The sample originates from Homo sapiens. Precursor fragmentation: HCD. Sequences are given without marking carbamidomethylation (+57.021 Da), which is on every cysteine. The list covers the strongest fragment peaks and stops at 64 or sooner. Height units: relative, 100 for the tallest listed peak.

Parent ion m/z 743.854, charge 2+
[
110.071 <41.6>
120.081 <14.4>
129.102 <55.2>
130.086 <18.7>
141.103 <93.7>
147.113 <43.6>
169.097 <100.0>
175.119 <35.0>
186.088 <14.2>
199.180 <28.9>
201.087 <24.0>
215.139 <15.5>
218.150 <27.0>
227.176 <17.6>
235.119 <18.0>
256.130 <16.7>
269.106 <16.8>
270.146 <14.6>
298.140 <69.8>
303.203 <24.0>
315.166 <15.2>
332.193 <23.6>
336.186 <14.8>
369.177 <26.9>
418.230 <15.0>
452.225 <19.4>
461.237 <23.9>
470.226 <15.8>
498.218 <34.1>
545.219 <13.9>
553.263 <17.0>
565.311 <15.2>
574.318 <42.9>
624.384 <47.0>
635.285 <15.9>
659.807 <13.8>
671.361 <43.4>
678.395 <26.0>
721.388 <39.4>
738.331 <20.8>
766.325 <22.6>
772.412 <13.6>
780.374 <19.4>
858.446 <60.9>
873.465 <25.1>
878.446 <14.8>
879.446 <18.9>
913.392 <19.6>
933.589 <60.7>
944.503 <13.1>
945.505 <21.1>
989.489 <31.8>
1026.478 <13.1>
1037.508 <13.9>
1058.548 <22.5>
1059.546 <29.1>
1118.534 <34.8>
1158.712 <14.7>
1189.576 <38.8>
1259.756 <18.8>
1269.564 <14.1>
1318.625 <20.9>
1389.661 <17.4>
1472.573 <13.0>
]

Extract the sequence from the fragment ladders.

The precursor, m/z 743.854 with charge state 2+, has neutral mass 1485.693 Da.

y ions, from the C-terminus, starting at water plus a proton (19.018):
y1 147.113: +128.095 = K
y2 218.150: +71.037 = A
y3 332.193: +114.043 = N
y4 461.237: +129.044 = E
y5 574.318: +113.081 = L/I
y6 721.388: +147.070 = F
y7 858.446: +137.058 = H
y8 989.489: +131.043 = M
y9 1118.534: +129.045 = E
y10 1189.576: +71.042 = A
y11 1318.625: +129.049 = E
y12 1389.661: +71.036 = A
Going from the last y ion to the whole peptide (MH+): 97.04 = P

Reading from the N-terminal end, the b series starts at a proton (1.007):
b2 169.097: +168.090 = a gap, perhaps A + P
b3 298.140: +129.043 = E
b4 369.177: +71.037 = A
b5 498.218: +129.041 = E
b7 766.325: +268.107 = a gap, perhaps H + M
b8 913.392: +147.067 = F
b9 1026.478: +113.086 = L/I
b11 1269.564: +243.086 = a gap, perhaps D + Q, or E + N, or G + W
Delta (MH+ - H2O - last b): 199.13 = a gap, perhaps A + K

Assigned peptide PAEAEMHFLENAK, theoretical mass 1485.692 Da. The steps do not tell L from I, so the letters chosen there are not shown by the ladders.

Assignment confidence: 0.99
Peak identities: 147.113: y(1), 218.150: y(2), 332.193: y(3), 461.237: y(4), 574.318: y(5), 721.388: y(6), 858.446: y(7), 989.489: y(8), 1118.534: y(9), 1189.576: y(10), 1318.625: y(11), 659.807: y(11)^2, 1389.661: y(12), 169.097: b(2), 298.140: b(3), 369.177: b(4), 498.218: b(5), 766.325: b(7), 913.392: b(8), 1026.478: b(9), 1269.564: b(11), 635.285: b(11)^2, 129.102: y(1)-H2O, 130.086: y(1)-NH3, 315.166: y(3)-NH3, 141.103: a(2), 270.146: a(3), 470.226: a(5), 186.088: internal-NA, 201.087: internal-AE, 269.106: internal-MH, 545.219: internal-EMHF, 110.071: Imm-H, 120.081: Imm-F